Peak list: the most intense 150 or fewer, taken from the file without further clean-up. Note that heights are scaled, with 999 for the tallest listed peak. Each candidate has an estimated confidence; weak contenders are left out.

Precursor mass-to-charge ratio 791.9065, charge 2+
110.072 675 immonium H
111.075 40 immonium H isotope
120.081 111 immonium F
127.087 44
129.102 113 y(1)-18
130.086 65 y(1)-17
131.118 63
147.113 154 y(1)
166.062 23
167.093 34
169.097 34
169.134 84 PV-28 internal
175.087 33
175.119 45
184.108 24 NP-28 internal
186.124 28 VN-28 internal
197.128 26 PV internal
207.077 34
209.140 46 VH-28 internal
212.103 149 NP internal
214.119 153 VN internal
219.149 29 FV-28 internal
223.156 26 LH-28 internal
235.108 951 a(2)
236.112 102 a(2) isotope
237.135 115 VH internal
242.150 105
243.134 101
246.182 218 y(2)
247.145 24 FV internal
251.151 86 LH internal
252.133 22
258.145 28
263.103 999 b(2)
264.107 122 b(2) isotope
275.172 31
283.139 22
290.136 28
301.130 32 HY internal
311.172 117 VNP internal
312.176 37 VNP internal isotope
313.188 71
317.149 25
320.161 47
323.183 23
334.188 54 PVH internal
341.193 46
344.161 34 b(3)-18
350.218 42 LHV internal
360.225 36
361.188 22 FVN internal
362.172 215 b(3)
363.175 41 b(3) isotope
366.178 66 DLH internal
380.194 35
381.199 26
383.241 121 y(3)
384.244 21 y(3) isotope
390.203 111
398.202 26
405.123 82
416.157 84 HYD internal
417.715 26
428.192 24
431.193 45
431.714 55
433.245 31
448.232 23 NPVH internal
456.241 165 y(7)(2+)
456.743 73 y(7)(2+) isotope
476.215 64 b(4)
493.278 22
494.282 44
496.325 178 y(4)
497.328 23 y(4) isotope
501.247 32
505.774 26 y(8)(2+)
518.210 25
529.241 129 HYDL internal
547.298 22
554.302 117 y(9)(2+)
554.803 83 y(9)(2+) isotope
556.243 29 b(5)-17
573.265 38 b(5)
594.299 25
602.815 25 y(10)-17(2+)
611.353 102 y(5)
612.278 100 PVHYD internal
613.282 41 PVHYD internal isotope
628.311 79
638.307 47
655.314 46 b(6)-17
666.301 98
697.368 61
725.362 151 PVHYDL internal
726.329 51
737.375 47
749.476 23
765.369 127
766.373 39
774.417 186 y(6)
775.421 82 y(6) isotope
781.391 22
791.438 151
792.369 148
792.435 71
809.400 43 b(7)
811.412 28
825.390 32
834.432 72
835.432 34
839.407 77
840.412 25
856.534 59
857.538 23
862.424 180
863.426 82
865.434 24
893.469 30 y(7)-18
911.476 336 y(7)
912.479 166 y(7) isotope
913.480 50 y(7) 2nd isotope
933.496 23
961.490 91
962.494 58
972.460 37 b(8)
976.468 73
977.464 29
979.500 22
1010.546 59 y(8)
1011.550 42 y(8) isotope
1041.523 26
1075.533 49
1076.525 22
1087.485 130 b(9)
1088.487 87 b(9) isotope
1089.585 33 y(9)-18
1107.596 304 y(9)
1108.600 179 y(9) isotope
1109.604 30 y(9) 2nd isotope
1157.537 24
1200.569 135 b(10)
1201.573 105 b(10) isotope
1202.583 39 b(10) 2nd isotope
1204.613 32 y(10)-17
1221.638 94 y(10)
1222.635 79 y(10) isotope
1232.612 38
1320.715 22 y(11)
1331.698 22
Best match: DFVNPVHYDLHVK, probability 99%
Modified residues: none | Theoretical neutral mass: 1581.7940 Da | Explained intensity: 71% | From protein: Glutamyl aminopeptidase (ENPEP, Q07075) | Species: Homo sapiens | Neutral mass: 1581.798 Da | Residues whose order the peaks leave open: D1-F2

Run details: This one is from Homo sapiens. Fragmentation was done with HCD.